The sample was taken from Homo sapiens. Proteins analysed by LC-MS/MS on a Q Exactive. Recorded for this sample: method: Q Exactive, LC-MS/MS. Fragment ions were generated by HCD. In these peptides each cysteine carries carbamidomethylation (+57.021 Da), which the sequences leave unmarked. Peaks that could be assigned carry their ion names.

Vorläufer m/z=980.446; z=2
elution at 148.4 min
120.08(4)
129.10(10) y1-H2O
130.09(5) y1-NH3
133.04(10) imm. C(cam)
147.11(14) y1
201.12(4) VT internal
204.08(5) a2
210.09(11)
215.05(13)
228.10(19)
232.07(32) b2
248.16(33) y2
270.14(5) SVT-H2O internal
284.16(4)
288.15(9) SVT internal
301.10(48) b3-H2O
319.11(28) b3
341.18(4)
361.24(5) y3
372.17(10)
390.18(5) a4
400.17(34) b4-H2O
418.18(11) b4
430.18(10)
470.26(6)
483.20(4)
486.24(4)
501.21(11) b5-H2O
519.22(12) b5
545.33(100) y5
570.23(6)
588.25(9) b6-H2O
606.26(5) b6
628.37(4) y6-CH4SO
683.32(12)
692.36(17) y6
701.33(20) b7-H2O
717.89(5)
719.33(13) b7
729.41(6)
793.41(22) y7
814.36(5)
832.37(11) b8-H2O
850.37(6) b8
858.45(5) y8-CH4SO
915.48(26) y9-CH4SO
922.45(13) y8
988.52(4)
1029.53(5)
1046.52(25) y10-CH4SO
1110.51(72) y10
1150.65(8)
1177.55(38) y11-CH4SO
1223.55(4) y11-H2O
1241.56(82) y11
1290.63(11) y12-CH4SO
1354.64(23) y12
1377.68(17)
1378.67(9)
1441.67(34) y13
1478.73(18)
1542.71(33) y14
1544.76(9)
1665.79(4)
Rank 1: ACSVTSLMMGETM[Oxidation]PSITK
Estimated confidence: 99%
Intensity explained: 81%; Bonds covered: 14 of 17; Observed mass: 1958.877 Da